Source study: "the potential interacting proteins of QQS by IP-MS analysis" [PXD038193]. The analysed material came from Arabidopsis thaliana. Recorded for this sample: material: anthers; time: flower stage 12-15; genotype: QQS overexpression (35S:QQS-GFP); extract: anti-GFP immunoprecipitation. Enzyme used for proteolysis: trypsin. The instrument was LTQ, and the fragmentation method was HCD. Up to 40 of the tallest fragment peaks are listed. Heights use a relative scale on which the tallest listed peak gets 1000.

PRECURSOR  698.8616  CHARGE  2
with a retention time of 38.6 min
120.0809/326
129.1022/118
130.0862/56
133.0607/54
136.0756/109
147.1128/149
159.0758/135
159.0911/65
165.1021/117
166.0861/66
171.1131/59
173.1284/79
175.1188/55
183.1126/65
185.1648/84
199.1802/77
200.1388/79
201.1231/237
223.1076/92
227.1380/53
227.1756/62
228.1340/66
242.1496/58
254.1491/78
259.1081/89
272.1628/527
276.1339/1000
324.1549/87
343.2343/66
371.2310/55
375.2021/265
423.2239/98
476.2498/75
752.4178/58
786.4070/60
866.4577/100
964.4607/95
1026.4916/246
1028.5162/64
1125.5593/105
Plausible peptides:
  TGLVC(cam)NYTELVK (confidence 99%)
PTMs: carbamidomethylation on C5; Molecular formula: C61H101N15O20S; Theoretical neutral mass: 1395.7068 Da; Mass error: +1.3 ppm; Matched intensity: 34%; Neutral mass: 1395.709 Da; Order not shown by the fragments: T1-G2, Y7-V11
Annotation:
272.1628  b3
1026.4916  y8
147.1128  y1
159.0758  b2
129.1022  y1-H2O
136.0756  imm(Y)
1125.5593  y9
866.4577  y7
254.1491  b3-H2O
343.2343  a4
752.4178  y6
130.0862  y1-NH3
371.2310  b4